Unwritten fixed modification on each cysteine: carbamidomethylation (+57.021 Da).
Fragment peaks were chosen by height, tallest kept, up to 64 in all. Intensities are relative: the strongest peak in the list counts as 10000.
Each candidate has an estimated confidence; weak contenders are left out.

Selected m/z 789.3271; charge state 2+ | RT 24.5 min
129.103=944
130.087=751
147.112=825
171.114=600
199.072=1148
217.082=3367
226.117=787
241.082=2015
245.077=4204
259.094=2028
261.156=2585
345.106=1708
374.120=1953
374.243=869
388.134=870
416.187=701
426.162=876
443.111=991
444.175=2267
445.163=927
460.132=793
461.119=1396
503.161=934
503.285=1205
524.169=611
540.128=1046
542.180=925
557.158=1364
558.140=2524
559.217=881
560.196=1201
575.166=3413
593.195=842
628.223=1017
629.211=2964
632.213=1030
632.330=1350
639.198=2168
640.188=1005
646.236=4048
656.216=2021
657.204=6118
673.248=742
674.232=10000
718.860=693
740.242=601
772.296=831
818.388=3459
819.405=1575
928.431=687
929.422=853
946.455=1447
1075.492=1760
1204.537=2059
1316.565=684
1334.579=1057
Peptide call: DEEEEQGEEEINK, very high
Modifications: none
Theoretical neutral mass: 1576.6377 Da
Error: +1.3 ppm
Backbone bonds with an ion: 10 of 12
Observed mass: 1576.640 Da
Specificity: one end was not made by the enzyme
Peak labels: {"y1-H2O": 129.103, "y1-NH3": 130.087, "y1": 147.112, "a2": 217.082, "b2": 245.077, "y2": 261.156, "b3": 374.120, "y3": 374.243, "internal EEE": 388.134, "internal EEQG": 444.175, "b4": 503.161, "y4": 503.285, "b5": 632.213, "y5": 632.330, "y7": 818.388, "y8-H2O": 928.431, "y8-NH3": 929.422, "y8": 946.455, "y9": 1075.492, "y10": 1204.537, "y11-NH3": 1316.565}

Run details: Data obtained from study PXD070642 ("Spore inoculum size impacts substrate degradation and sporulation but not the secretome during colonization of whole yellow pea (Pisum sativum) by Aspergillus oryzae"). Species in the dataset: Lathyrus oleraceus and Aspergillus oryzae RIB40. Recorded for this sample: material: aqueous extract of colonized pea; time: 7 days; medium: whole yellow pea (solid-state fermentation). The digesting enzyme was trypsin. Instrument | Orbitrap Exploris 480.